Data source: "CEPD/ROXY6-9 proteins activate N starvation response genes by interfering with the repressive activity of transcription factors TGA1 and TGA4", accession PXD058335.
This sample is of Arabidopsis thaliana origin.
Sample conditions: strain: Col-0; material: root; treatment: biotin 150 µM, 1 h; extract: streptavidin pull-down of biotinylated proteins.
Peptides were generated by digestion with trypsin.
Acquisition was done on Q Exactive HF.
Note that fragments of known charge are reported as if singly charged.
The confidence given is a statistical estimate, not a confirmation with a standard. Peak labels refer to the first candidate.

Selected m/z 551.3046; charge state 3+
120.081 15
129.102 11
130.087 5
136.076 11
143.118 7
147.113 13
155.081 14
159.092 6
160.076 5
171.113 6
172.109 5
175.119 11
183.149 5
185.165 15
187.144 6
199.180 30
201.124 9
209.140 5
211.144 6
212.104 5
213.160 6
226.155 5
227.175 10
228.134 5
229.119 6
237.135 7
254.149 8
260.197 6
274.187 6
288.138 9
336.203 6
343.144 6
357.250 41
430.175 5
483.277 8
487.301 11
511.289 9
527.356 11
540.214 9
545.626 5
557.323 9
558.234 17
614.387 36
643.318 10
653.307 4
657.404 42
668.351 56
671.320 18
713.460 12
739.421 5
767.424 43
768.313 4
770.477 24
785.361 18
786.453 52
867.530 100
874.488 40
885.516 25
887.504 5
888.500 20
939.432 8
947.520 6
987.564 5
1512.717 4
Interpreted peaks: 867.530: y9 | 357.250: y3 | 614.387: y6 | 770.477: y8 | 785.361: b9 | 671.320: b8 | 558.234: b7 | 155.081: b2 | 147.113: y1 | 713.460: y7 | 129.102: y1-H2O | 527.356: y5 | 511.289: internal PGVSGL | 939.432: b11 | 254.149: internal PGV | 260.197: y2 | 343.144: b4 | 130.087: y1-NH3 | 430.175: b5 | 545.626: parent-NH3(3+) | 653.307: b8-H2O
Sequences that fit: {"PGMGSAGLNPGVSGLPLK": 0.99}
Modified residues: none | Chemical formula: C72H122N20O22S | Precursor error: +9.5 ppm | Observed mass: 1650.892 Da